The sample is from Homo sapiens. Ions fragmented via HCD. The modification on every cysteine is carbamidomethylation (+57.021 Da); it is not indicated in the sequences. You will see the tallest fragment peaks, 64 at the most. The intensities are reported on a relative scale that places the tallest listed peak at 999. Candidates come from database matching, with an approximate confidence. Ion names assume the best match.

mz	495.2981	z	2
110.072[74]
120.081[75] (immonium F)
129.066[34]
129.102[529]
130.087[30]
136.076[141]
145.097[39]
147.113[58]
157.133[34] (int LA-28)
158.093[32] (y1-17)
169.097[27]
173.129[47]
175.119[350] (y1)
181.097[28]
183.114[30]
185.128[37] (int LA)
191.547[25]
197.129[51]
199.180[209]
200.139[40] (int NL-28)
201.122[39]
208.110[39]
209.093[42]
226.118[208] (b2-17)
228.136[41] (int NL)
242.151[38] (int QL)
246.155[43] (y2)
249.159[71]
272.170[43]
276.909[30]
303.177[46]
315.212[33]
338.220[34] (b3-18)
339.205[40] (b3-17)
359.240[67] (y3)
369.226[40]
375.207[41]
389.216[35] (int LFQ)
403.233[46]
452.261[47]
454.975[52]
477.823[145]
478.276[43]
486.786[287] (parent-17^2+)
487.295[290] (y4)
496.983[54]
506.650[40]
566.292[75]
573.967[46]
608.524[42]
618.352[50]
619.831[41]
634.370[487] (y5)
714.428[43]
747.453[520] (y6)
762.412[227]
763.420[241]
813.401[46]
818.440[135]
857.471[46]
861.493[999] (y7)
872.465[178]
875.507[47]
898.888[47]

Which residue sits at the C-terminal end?
Arginine, symbol R.

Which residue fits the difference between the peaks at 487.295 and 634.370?
The gap amounts to 147.075; the matching residue is phenylalanine (F) at residue mass 147.068.

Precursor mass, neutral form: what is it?
The expression (m/z − 1.00728) × 2 evaluates to 988.582 Da.

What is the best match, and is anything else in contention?
  KNLFQLAR, 99%

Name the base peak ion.
The peak at m/z 861.493 is the ion y7, which here means the last 7 residues (NLFQLAR), charge 1+.

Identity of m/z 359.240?
m/z 359.240 is labelled y3, which refers to the last 3 residues (LAR), charge 1+.

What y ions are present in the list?
y1, y2, y3, y4, y5, y6 and y7.